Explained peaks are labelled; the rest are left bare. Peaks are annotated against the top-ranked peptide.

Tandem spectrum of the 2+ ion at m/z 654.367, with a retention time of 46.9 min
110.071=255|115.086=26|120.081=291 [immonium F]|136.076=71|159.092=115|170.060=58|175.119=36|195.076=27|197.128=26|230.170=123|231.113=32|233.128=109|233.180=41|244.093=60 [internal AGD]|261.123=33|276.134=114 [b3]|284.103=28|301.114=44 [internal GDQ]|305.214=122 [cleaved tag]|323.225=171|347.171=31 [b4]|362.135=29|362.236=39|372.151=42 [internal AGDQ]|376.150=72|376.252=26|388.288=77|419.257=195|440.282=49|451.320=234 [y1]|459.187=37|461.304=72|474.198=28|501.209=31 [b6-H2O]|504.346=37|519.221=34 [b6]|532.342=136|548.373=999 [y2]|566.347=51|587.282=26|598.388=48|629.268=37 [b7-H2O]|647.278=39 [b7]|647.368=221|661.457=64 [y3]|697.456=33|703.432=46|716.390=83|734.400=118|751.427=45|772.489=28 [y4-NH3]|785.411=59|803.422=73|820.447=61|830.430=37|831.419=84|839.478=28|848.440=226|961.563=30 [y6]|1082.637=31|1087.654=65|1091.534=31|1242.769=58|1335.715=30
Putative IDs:
  AGFAGDQIPK[TMTpro] (near certain)
PTMs: a TMTpro tag on K10
Matched intensity: 39%
Bonds covered: 6 of 9

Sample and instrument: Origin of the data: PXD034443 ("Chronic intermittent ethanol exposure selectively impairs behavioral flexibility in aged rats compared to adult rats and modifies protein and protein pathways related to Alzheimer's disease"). Organism(s): Rattus norvegicus. Experimental condition: material: hippocampus; time: young adult (8 weeks old at start); tmt mix: ethanol gavage and water gavage rats; fraction: 17. Proteins were cut into peptides with trypsin. The instrument in this experiment was Q Exactive HF.